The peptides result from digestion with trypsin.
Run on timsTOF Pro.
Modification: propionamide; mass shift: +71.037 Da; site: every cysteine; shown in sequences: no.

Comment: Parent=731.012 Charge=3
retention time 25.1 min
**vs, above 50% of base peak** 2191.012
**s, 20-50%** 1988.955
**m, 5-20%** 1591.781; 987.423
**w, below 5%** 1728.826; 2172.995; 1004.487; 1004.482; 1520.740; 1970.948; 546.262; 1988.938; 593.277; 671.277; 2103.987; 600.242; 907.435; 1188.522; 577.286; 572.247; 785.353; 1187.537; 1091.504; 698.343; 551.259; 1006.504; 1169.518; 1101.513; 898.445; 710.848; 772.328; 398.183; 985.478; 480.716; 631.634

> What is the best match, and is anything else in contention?
SDPYHATSGALSPAKDCGSQK
ID confidence: 99%

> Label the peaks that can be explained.
2191.012 precursor, 1988.955 y19, 1591.781 y16, 987.423 b10, 1728.826 y17, 1004.482 y9, 1520.740 y15, 1970.948 y19-18, 546.262 y10^2, 593.277 y5, 671.277 b6, 2103.987 y20, 600.242 b5, 907.435 y8, 572.247 a5, 1187.537 b12, 1091.504 y10, 1169.518 b12-18, 772.328 b7, 398.183 int. PYH

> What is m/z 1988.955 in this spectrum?
The annotation at m/z 1988.955 is y19, which stands for the last 19 residues (PYHATSGALSPAKDCGSQK), charge 1+.